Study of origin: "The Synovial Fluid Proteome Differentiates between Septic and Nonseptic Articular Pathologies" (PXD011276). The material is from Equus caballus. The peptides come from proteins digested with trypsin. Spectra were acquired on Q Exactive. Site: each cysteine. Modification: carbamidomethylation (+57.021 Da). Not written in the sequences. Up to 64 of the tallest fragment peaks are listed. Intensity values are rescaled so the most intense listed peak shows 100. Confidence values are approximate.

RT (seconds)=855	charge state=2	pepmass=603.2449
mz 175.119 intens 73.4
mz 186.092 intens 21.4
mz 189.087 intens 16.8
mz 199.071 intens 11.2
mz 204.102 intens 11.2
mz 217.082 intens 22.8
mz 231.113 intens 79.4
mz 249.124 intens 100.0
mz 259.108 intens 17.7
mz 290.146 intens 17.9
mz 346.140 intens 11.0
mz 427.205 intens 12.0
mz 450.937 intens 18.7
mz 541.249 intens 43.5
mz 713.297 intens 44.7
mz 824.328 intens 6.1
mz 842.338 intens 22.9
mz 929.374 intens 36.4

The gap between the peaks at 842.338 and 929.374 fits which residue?
The gap comes to 87.036. The residue that fits is serine (S), residue mass 87.032.

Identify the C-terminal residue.
R = arginine.

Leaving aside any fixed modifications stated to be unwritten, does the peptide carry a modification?
No, there is none to report.

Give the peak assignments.
175.12 [y1 +R], 290.15 [y2 +D], 427.21 [y3 +H], 541.25 [y4 +N], 713.30 [y6 +GD], 842.34 [y7 +E], 929.37 [y8 +S], 824.33 [y7-18], 259.11 [b2-18], 346.14 [b3-18], 249.12 [a2], 189.09 [internal-SE-28], 199.07 [internal-SE-18], 217.08 [internal-SE]

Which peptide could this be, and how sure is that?
EFSEGDNHDR (prob. 99%)

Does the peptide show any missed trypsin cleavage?
No, none.

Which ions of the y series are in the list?
y1, y2, y3, y4, y6, y7 and y8.